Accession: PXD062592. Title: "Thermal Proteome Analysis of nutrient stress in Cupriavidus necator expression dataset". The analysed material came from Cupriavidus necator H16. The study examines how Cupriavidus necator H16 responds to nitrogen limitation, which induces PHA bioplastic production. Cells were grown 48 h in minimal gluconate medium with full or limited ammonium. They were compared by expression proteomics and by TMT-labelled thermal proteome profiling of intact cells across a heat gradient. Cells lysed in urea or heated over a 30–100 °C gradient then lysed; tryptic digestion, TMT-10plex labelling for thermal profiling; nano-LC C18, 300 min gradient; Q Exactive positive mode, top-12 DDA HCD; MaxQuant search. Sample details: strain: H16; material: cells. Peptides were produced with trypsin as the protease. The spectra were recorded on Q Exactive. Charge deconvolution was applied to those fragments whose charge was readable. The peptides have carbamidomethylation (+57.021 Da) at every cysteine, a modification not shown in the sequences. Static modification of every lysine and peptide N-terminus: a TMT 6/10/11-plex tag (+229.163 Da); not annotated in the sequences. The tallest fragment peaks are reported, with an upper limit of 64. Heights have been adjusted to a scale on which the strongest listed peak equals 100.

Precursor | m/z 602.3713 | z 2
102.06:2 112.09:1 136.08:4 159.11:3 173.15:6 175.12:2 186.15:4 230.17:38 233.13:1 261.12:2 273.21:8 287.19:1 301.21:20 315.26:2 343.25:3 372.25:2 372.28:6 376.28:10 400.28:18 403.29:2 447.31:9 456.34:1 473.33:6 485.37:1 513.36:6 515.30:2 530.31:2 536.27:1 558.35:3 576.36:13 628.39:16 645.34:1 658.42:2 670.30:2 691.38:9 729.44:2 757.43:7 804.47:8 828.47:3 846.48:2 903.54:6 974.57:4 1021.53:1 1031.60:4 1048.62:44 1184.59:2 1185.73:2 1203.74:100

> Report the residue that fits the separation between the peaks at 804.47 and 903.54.
The step is 99.07; valine (V) has residue mass 99.07 and matches it.

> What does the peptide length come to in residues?
It contains 7 residues.

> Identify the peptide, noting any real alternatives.
AVIDEAK, probability 0.99

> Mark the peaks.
{"y1": 376.28, "y2": 447.31, "y3": 576.36, "y4": 691.38, "y5": 804.47, "y6": 903.54, "b1": 301.21, "b2": 400.28, "b3": 513.36, "b4": 628.39, "b5": 757.43, "b6": 828.47, "y3-H2O": 558.35, "a1": 273.21, "a2": 372.28, "a3": 485.37, "a5": 729.44, "precursor": 1203.74, "imm(E)": 102.06, "intact tag": 230.17}

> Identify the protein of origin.
Dihydrolipoyl dehydrogenase (pdhL, Q0KBV8), residues 175 to 181.